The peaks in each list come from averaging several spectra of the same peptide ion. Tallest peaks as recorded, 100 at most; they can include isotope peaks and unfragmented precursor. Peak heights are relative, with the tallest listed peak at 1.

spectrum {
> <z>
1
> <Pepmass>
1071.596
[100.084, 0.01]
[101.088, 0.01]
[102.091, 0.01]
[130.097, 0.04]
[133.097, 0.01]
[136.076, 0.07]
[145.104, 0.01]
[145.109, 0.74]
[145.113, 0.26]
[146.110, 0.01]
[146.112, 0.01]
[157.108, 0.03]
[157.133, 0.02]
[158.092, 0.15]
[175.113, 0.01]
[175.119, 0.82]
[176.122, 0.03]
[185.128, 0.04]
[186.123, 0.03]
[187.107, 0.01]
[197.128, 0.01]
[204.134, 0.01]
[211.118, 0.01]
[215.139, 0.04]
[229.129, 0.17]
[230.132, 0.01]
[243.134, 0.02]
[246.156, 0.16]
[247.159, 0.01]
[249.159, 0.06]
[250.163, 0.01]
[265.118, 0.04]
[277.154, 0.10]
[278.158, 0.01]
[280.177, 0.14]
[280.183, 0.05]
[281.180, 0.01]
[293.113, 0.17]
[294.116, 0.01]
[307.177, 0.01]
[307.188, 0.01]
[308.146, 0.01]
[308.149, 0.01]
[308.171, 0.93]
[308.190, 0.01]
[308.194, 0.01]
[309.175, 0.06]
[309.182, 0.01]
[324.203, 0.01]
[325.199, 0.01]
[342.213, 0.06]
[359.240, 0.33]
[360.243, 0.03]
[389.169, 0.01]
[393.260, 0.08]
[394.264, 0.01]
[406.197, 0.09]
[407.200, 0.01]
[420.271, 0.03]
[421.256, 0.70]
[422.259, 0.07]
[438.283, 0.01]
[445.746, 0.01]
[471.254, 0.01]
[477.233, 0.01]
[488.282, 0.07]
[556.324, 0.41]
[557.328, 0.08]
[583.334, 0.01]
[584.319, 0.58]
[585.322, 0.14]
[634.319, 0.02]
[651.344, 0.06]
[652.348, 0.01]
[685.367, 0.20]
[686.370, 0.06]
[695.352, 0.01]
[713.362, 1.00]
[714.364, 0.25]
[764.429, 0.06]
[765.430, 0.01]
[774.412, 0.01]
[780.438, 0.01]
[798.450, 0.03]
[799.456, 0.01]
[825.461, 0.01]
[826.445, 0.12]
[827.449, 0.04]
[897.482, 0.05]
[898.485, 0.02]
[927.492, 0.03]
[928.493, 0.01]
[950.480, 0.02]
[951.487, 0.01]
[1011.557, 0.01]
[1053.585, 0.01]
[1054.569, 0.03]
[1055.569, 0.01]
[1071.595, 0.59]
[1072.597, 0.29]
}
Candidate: (+144.10)-YLYEIAR (high, 99%)
Mods: an iTRAQ 4-plex tag on the N-terminus; Chemical formula: C48[13C]3H78N11[15N]O13; Calculated monoisotopic mass: 1070.5882 Da; Explained intensity: 89%; Cleavages seen: 6 of 6; Residues the ladder does not order: none
Interpreted peaks: 136.076 [imm(Y)], 145.109 [whole tag], 146.110 [whole tag iso1], 146.112 [whole tag iso1], 157.108 [y1-H2O], 157.133 [internal-IA-CO], 175.119 [y1], 176.122 [y1 iso1], 185.128 [internal-IA], 215.139 [internal-EI-CO], 243.134 [internal-EI], 246.156 [y2], 247.159 [y2 iso1], 249.159 [internal-LY-CO], 250.163 [internal-LY-CO iso1], 265.118 [internal-YE-CO], 277.154 [internal-LY], 278.158 [internal-LY iso1], 280.177 [a1], 281.180 [a1 iso1], 293.113 [internal-YE], 294.116 [internal-YE iso1], 308.171 [b1], 309.175 [b1 iso1], 359.240 [y3], 360.243 [y3 iso1], 393.260 [a2], 394.264 [a2 iso1], 406.197 [internal-LYE], 407.200 [internal-LYE iso1], 421.256 [b2], 422.259 [b2 iso1], 471.254 [y4-NH3], 477.233 [internal-YEIA], 488.282 [y4], 556.324 [a3], 557.328 [a3 iso1], 584.319 [b3], 585.322 [b3 iso1], 634.319 [y5-NH3], 651.344 [y5], 652.348 [y5 iso1], 685.367 [a4], 686.370 [a4 iso1], 695.352 [b4-H2O], 713.362 [b4], 714.364 [b4 iso1], 764.429 [y6], 765.430 [y6 iso1], 798.450 [a5], 799.456 [a5 iso1], 826.445 [b5], 827.449 [b5 iso1], 897.482 [b6], 898.485 [b6 iso1], 1053.585 [p-H2O], 1054.569 [p-NH3], 1055.569 [p-NH3 iso1], 1071.595 [p], 1072.597 [p iso1]

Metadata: Sample: Plasmodium falciparum. The fragmentation method was HCD.